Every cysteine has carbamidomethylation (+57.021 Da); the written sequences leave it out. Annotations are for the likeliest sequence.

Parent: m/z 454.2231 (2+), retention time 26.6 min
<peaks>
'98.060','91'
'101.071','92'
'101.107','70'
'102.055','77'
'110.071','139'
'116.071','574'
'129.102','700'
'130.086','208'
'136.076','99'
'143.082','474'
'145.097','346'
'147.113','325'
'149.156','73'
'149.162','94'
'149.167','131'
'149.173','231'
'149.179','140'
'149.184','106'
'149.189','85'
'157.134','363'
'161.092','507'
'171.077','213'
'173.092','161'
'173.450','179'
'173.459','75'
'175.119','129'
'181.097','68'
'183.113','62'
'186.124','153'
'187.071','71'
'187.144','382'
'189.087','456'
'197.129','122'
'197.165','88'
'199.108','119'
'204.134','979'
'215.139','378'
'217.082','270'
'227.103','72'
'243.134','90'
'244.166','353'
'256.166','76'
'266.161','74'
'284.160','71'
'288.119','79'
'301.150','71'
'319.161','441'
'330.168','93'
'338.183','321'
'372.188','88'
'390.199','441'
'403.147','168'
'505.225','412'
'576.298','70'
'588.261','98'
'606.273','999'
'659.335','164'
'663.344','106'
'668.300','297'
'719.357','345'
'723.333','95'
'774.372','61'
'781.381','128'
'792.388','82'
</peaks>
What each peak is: 147.113 = y1 +K, 204.134 = y2 +G, 319.161 = y3 +D, 390.199 = y4 +A, 505.225 = y5 +D, 606.273 = y6 +T, 719.357 = y7 +I, 189.087 = b2 +ST, 129.102 = y1-H2O, 130.086 = y1-NH3, 186.124 = y2-H2O, 301.150 = y3-H2O, 372.188 = y4-H2O, 588.261 = y6-H2O, 171.077 = b2-H2O, 284.160 = b3-H2O, 161.092 = a2, 187.071 = DA internal, 187.144 = TI-CO internal, 197.129 = TI-H2O internal, 215.139 = TI internal, 217.082 = TD internal, 288.119 = TDA internal, 330.168 = ITD internal, 403.147 = TDAD internal, 101.107 = K immonium
ID: STITDADGK
Estimated confidence: 0.99
Formula: C36H62N10O17 | Error: +2.4 ppm | Bonds covered: 7 of 8 | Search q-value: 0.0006 | From protein: Autotransporter beta-domain protein (HMPREF0397_1159, D5RD74) | Residues: 1818-1826 | Neutral mass: 906.432 Da

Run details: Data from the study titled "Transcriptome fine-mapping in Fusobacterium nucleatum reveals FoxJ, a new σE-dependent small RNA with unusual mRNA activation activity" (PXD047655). The sample is from Fusobacterium nucleatum subsp. nucleatum ATCC 23726. Sample details: strain: ATCC 23726; material: cells; genome: NZ_CP028109.1. The protein sample was treated with trypsin for digestion. Instrument used: Orbitrap Fusion. Fragmentation used: HCD.